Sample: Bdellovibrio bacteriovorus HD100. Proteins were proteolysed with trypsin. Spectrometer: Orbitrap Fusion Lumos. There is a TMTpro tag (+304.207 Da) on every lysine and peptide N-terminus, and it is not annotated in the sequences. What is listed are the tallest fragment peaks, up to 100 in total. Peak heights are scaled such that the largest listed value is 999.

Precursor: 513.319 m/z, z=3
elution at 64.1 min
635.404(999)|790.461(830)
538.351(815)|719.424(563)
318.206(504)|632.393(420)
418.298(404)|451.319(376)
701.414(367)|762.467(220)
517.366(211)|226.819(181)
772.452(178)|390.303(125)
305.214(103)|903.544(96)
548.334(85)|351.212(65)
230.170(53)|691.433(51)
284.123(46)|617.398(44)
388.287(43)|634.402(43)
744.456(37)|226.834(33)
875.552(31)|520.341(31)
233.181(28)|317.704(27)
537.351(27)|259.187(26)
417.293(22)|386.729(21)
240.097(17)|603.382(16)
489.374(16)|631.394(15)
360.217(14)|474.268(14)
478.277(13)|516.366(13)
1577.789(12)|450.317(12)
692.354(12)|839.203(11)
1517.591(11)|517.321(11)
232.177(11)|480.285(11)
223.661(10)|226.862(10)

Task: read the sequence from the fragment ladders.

A precursor at m/z 513.319 with charge 3+ means a neutral mass of 1536.935 Da.

Start at 19.018 (water plus a proton) and follow the y series from the C-terminus:
y1 451.319: +432.301 = K(+304.21)
y2 538.351: +87.032 = S
y3 635.404: +97.053 = P
From the final y ion to the whole peptide (MH+): 902.54 = residues not identified by this step

b ions in order from the N-terminus, measured from a proton (1.007):
b1 418.298: +417.291 = L/I with the terminal +304.21
b2 517.366: +99.068 = V
b3 632.393: +115.027 = D
b4 719.424: +87.031 = S
b5 790.461: +71.037 = A
b6 903.544: +113.083 = L/I
MH+ less water exceeds the last b ion by 616.39, corresponding to residues not identified by this step

This spectrum was matched to IVDSALPSK, which has a computed mass of 1536.937 Da. The mass differences alone cannot distinguish L from I.

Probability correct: 0.99
Fragment assignments:
mz,ion
305.214,cleaved tag
318.206,y3++
390.303,a1
418.298,b1
451.319,y1
489.374,a2
517.366,b2
520.341,y2-H2O
538.351,y2
617.398,y3-H2O
632.393,b3
635.404,y3
691.433,a4
701.414,b4-H2O
719.424,b4
762.467,a5
772.452,b5-H2O
790.461,b5
875.552,a6
903.544,b6